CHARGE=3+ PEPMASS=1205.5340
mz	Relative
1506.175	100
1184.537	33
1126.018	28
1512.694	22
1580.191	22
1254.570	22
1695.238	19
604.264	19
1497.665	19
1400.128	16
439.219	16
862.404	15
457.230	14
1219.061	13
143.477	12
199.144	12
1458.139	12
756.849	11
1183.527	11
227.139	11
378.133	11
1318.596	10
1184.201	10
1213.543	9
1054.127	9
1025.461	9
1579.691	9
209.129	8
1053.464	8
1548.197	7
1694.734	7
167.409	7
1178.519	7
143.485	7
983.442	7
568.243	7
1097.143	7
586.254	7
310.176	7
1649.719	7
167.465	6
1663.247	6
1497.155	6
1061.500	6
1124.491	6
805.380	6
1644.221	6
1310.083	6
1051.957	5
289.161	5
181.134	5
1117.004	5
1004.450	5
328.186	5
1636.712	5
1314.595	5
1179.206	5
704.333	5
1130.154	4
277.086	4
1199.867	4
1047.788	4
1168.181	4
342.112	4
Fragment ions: y2 +NR 289.161; y6 704.333; y7 +T 805.380; y8 +G 862.404; y9 +Y 1025.461; y11 +ST 1213.543; y12 +T 1314.595; y14 +PT 1512.694; y14 2+ 756.849; y18 2+ 983.442; y19 2+ +R 1061.500; y20 2+ +E 1126.018; y21 2+ +D 1183.527; y22 2+ +A 1219.061; y23 2+ +A 1254.570; y24 2+ +Q 1318.596; y25 2+ +Y 1400.128; y27 2+ +PD 1506.175; y28 2+ +M[Oxidation] 1579.691; y29 2+ +E 1644.221; y30 2+ +T 1694.734; y30 3+ 1130.154; b2 +[Acetyl]-AL 227.139; b3 +T 328.186; b4 +E 457.230; b5 +M[Oxidation] 604.264; b14 1649.719; b18 2+ 1051.957; y20-H2O 2+ 1117.004; y24-NH3 2+ 1310.083; y27-H2O 2+ 1497.155; y27-NH3 2+ 1497.665; b2-H2O 209.129; b3-H2O 310.176; b4-H2O 439.219; b5-H2O 586.254; a2 199.144; precursor-CH4SO 3+ 1184.201; precursor-NH3 3+ 1199.867; int. EM[Oxidation] 277.086; int. TEM[Oxidation] 378.133; precursor-CH4SO 3+ 13C 1184.537; y28 2+ 13C 1580.191; y30 2+ 13C 1695.238
Proposed peptide: [Acetyl]-ALTEM[Oxidation]PDYQAADERPNNQPTTSTYGTANTENR, highly likely
PTMs: acetylation on the N-terminus and oxidation on M5; Calculated mass: 3613.5863 Da; Intensity explained: 81%; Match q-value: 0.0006; Protein: Condensin complex subunit dpy-26 (dpy-26, G5EGE9); Organism: Caenorhabditis elegans; Neutral mass: 3613.580 Da; Residues the ladder does not order: A1-L2, P6-D7, P15-Q18, P19-T20, S22-T23, A27-E30, N31-R32

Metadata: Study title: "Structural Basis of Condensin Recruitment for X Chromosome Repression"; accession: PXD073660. Source species: Caenorhabditis elegans. The sample: treatment: BS3 cross-linking; dose: 0.5 mM BS3; extract: in-gel trypsin digest of cross-linked bands. Proteins were subjected to digestion with trypsin. Acquisition instrument: Orbitrap Ascend.